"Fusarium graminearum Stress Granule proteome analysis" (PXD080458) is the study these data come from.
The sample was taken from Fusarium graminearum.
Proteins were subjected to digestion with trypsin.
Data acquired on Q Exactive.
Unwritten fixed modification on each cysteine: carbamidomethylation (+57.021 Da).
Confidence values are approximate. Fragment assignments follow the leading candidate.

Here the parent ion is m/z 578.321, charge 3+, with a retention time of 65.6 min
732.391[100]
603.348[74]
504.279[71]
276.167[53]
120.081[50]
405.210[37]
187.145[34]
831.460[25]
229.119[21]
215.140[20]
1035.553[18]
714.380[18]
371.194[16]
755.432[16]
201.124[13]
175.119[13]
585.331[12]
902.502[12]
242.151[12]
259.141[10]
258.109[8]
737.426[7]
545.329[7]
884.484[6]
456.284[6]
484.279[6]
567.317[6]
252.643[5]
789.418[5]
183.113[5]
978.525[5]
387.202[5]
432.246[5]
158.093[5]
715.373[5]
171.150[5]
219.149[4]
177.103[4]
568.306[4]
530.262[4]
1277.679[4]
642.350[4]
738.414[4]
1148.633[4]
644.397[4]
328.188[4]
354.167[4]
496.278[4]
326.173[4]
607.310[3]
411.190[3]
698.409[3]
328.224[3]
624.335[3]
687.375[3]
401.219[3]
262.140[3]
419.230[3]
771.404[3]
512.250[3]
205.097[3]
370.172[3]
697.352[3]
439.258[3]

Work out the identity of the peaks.
120.081 = immonium F, 158.093 = y1-NH3, 175.119 = y1, 177.103 = internal GF-CO, 187.145 = a2, 201.124 = internal VE-CO, 205.097 = internal GF, 215.140 = b2, 229.119 = internal VE, 242.151 = internal LQ, 252.643 = y4^2, 258.109 = internal QE, 259.141 = y2-NH3, 276.167 = y2, 328.188 = internal VEV, 328.224 = b3, 371.194 = internal LQE, 387.202 = y3-H2O, 405.210 = y3, 439.258 = b4-NH3, 456.284 = b4, 484.279 = internal LLQE, 504.279 = y4, 567.317 = b5-H2O, 585.331 = b5, 603.348 = y5, 698.409 = b6, 714.380 = y6-H2O, 732.391 = y6, 737.426 = b7-H2O, 755.432 = b7, 831.460 = y7, 884.484 = b8-H2O, 902.502 = b8, 978.525 = y8, 1035.553 = y9, 1148.633 = y10, 1277.679 = y11

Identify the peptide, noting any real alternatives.
TLLQEIGFVEVVETR
Est. probability: 99%

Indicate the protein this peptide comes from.
Chromosome 3, complete genome (FGRAMPH1_01T21797, A0A098DX92, Gibberella zeae), residues 231 to 245.

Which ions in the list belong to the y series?
y1, y2, y3, y4, y5, y6, y7, y8, y9, y10 and y11.

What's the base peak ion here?
The peak at m/z 732.391 is assigned to y6, which represents the last 6 residues (EVVETR), charge 1+.